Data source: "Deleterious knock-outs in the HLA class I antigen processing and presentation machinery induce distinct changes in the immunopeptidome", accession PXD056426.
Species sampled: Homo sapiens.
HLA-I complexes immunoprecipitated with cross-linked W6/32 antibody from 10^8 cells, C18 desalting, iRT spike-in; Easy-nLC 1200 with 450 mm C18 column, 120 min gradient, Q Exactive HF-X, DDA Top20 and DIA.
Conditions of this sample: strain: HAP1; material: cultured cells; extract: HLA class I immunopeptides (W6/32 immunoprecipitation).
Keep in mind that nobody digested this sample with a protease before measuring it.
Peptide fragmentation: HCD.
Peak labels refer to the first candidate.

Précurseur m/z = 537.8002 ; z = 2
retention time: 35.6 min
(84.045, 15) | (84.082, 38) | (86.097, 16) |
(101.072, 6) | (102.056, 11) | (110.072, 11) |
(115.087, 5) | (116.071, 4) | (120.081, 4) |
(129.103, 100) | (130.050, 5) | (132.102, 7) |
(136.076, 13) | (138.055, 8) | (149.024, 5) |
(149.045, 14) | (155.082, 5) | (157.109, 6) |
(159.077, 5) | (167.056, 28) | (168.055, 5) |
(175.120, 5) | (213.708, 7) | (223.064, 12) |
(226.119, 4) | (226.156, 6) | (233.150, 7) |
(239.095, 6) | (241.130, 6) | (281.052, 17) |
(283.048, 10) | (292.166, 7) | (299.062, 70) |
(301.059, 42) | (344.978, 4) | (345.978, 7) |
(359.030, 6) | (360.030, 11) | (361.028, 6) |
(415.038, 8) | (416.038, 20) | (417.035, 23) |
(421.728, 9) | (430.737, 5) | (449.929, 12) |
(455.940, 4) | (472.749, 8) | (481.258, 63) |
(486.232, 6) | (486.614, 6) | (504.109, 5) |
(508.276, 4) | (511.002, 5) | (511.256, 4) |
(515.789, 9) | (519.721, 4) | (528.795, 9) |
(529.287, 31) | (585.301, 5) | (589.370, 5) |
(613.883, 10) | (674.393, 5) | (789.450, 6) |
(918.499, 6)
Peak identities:
84.045	Imm-E-H2O
86.097	Imm-L/I
102.056	Imm-E
132.102	y(1)
233.150	y(2)
421.728	b(7)++
486.232	b(4)
528.795	prec-H2O++
529.287	prec-NH3++
589.370	y(5)
789.450	y(7)
918.499	y(8)
Assignment: REEASLRTL (good)
Modified residues: none; Precursor error: +2.7 ppm; Bond coverage: 5 of 8; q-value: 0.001; Protein: E3 ubiquitin-protein ligase UBR5 (UBR5, O95071); Location: 1887-1895; Order taken from the database: E3-A4, S5-R7